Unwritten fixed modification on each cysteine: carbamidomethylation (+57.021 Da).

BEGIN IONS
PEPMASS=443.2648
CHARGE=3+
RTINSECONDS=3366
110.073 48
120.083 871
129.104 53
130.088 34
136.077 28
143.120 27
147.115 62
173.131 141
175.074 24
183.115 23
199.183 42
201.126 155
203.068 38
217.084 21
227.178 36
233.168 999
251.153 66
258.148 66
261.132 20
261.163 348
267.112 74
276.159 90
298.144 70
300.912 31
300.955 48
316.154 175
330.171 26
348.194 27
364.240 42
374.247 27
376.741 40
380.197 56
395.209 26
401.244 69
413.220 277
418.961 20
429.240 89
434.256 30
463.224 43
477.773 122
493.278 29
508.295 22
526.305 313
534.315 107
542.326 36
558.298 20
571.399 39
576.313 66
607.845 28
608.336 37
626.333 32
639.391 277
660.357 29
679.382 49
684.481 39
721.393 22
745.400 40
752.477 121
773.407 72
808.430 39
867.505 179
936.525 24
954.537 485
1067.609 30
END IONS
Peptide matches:
1) IFLSDIILHEK	99%
Mods: none; Matched intensity: 88%; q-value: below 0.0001; Taxon: Carnobacterium divergens
Assigned peaks:
- y1, 147.115
- y2, 276.159
- y3, 413.220
- y4, 526.305
- y5, 639.391
- y6, 752.477
- y6(2+), 376.741
- y7, 867.505
- y7(2+), 434.256
- y8, 954.537
- y8(2+), 477.773
- y9(2+), 534.315
- y10(2+), 607.845
- b2, 261.163
- b3, 374.247
- b5, 576.313
- y1-H2O, 129.104
- y1-NH3, 130.088
- y2-H2O, 258.148
- y3-H2O, 395.209
- y4-H2O, 508.295
- y8-H2O, 936.525
- b5-H2O, 558.298
- a2, 233.168
- internal LS-CO, 173.131
- internal SD-CO, 175.074
- internal LS-H2O, 183.115
- internal II-CO, 199.183
- internal LS, 201.126
- internal SD, 203.068
- internal II, 227.178
- internal LH, 251.153
- internal HE, 267.112
- internal LSD-H2O, 298.144
- internal LSD, 316.154
- internal FLS, 348.194
- internal ILH, 364.240
- internal LHE, 380.197
- internal LSDI, 429.240
- internal FLSD, 463.224
- Imm-H, 110.073
- Imm-F, 120.083

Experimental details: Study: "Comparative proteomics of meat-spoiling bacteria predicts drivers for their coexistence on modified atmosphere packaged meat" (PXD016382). Sample conditions: material: bacterial cells; medium: meat simulation medium; time: exponential growth phase. The peptides come from proteins digested with trypsin. Data were collected with HCD fragmentation on Q Exactive HF-X.